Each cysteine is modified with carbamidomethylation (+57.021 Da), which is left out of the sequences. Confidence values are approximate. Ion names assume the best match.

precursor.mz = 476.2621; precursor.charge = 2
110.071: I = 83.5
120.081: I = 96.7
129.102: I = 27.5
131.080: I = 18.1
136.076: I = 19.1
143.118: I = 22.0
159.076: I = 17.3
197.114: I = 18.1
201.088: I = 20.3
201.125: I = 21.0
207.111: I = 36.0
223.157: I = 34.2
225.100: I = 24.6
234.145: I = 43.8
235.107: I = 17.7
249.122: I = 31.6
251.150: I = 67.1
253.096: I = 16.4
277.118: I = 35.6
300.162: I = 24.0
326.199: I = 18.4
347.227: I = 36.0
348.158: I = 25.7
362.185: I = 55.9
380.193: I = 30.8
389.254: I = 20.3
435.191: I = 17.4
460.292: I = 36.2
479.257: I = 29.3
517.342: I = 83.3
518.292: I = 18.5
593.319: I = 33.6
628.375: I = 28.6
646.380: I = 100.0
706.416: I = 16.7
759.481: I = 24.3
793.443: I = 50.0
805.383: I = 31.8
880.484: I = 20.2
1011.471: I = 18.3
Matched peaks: 120.081: imm F | 129.102: y1-H2O | 131.080: a2 | 159.076: b2 | 234.145: y2 | 347.227: y3 | 348.158: FEA internal | 435.191: b4 | 517.342: y5 | 628.375: y6-H2O | 646.380: y6 | 793.443: y7 | 880.484: y8
Peptide matches:
1. ASFEAVLSK | secure, 99%
PTMs: none | Chemical formula: C43H70N10O14 | Calculated monoisotopic mass: 950.5073 Da | Matched intensity: 41% | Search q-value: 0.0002 | Protein: Protein Niban 2 (NIBAN2, G1SMT2) | Taxon: Oryctolagus cuniculus | Observed mass: 950.510 Da | Order not shown by the fragments: A5-V6, S8-K9

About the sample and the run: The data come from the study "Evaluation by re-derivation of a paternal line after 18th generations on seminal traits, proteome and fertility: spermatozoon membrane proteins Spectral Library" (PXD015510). Taxonomy: Oryctolagus cuniculus cuniculus. The sample: strain: paternal line R; material: spermatozoa. Enzyme: trypsin. For these measurements the instrument was TripleTOF 5600.